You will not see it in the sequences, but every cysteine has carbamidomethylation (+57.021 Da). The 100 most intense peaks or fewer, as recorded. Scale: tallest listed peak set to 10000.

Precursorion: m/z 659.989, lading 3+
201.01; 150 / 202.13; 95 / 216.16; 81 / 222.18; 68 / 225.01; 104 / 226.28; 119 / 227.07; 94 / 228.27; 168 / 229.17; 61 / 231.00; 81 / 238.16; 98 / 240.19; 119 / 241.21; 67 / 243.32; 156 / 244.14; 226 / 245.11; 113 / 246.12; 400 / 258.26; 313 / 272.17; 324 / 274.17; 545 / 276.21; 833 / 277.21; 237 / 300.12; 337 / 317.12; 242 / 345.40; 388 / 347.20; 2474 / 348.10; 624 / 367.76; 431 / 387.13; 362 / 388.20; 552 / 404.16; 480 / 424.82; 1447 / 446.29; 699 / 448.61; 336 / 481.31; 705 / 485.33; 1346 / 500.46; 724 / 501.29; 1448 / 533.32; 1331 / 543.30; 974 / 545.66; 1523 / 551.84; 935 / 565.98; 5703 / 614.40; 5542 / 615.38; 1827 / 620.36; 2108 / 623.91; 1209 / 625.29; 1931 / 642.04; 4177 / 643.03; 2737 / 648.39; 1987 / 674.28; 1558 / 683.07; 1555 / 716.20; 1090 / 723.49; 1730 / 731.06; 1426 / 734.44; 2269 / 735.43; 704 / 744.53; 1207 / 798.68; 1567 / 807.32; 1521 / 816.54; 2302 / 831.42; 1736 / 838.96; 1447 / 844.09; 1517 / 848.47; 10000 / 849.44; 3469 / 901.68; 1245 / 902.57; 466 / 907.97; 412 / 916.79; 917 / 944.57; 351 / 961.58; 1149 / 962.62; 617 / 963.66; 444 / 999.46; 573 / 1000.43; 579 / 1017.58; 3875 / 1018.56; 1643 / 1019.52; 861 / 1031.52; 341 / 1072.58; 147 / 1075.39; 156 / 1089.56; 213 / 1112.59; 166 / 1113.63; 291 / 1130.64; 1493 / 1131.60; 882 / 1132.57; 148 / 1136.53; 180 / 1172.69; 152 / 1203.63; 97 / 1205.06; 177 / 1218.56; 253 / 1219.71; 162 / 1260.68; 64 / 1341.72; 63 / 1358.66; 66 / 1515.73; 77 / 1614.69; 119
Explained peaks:
a2 246.12
b2 274.17
y2 276.21
y3 347.20
y7^2+ 367.76
b3 388.20
y8^2+ 424.82
y4 446.29
y9^2+ 481.31
b9-18^2+ 500.46
b4 501.29
y5 533.32
b10^2+ 565.98
b5 614.40
b5 M+1 615.38
y6 620.36
y13^2+ 683.07
b13^2+ 723.49
y7 734.44
y7 M+1 735.43
b7 or b15^2+ 816.54
y8-17 831.42
y16-18^2+ 844.09
y8 848.47
y8 M+1 849.44
b17^2+ 916.79
y9-17 944.57
y9 961.58
y9 M+1 962.62
b9-18 999.46
b9-17 1000.43
b9 1017.58
b9 M+1 1018.56
b10-17 1113.63
b10 1130.64
b10 M+1 1131.60
b12 1358.66
Possible peptides:
* CLNLISDSNINNSSVAEK (0.99)
PTMs: only the fixed ones
Calculated mass: 1976.9473 Da
Intensity explained: 63%
Taxon: Saccharomyces cerevisiae
Observed mass: 1976.945 Da

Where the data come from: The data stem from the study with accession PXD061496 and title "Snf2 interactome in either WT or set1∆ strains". The biological material was derived from Saccharomyces cerevisiae. Experimental condition: material: Snf2-GFP affinity purification; extract: GFP nanobody pull-down, in-gel trypsin digest. The digestion used trypsin. The mass spectrometer used for acquisition was Orbitrap Fusion. Low-resolution MS/MS; allow 0.5 m/z on fragment masses.